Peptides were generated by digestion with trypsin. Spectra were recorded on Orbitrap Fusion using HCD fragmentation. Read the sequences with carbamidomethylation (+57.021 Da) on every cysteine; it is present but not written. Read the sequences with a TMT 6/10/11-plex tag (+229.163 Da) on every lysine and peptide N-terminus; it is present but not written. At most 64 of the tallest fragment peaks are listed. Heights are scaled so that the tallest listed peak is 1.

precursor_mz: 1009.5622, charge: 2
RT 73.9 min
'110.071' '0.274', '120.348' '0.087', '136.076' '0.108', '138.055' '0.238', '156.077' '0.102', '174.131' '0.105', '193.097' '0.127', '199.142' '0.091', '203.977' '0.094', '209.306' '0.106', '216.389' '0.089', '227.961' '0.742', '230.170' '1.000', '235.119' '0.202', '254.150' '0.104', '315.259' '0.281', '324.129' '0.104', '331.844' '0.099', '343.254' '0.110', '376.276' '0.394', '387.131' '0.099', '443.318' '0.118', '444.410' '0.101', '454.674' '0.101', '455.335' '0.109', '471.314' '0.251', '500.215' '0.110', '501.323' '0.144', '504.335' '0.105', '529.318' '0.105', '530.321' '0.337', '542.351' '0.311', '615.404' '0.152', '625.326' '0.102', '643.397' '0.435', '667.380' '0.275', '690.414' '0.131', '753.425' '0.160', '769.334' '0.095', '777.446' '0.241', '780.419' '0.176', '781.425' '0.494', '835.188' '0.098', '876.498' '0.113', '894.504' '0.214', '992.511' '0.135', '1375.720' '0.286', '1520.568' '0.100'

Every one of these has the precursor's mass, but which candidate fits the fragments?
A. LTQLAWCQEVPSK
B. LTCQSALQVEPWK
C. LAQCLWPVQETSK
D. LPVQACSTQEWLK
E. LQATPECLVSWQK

Which one? E, LQATPECLVSWQK. Matched b and y ions by option: 2 for A, 2 for B, 3 for C, 2 for D and 9 for E.

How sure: 99%
Labelled peaks: 230.170 -> tag ion; 315.259 -> a1+; 343.254 -> b1+; 376.276 -> y1+; 387.131 -> int PEC; 443.318 -> a2+; 471.314 -> b2+; 500.215 -> int PECL; 504.335 -> y2+; 542.351 -> b3+; 615.404 -> a4+; 643.397 -> b4+; 690.414 -> y3+; 777.446 -> y4+; 1375.720 -> y9+